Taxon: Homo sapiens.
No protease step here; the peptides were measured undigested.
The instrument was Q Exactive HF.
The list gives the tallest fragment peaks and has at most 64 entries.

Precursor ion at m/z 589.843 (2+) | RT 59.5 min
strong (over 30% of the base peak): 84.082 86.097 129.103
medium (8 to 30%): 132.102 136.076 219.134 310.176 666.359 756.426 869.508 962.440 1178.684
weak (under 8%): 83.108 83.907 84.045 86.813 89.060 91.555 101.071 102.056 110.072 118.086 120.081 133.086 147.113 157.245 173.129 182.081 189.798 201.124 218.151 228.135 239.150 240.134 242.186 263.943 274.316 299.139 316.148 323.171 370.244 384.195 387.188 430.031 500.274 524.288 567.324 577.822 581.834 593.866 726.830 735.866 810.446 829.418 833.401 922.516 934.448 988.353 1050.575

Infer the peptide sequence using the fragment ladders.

The precursor's neutral mass is 1177.671 Da, given m/z 589.843 and charge 2+.

y ladder from the C-terminus, baseline water + proton = 19.018:
y1 182.081: +163.063 = Y
y2 310.176: +128.095 = K
y(n) 922.516: +612.340 = a gap that this step does not resolve
y(n) 1050.575: +128.059 = Q
From the last y ion up to MH+: 128.10 = K

b series, N-terminal residue first, counted from a proton (1.007):
b(n) 370.244: +369.237 = a gap that this step does not resolve
b(n) 756.426: +386.182 = a gap that this step does not resolve
b(n) 869.508: +113.082 = L/I
MH+ less water exceeds the last b ion by 291.16, corresponding to a gap that may be K + Y (this step gives no order)

From b 370.244, y 922.516 and the neutral mass: 113.07 = L/I

From these steps alone: KQL<386.182>LKY. L = Leu or Ile.

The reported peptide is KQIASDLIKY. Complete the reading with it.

- ASDL: calculated 386.180, observed 386.182
Total: 1177.671 Da calculated, 1177.671 Da from the precursor.

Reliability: 0.99
Peak labels: imm(Q-NH3) (84.05), imm(K-NH3) (84.08), imm(L/I) (86.10), imm(Q) (101.07), imm(Y) (136.08), y1 (182.08), b2-H2O (239.15), b2-NH3 (240.13), y2 (310.18), internal-SDL (316.15), b3 (370.24), internal-IASD (387.19), b7 (756.43), b8 (869.51), y8 (922.52), y9 (1050.58), parent (1178.68)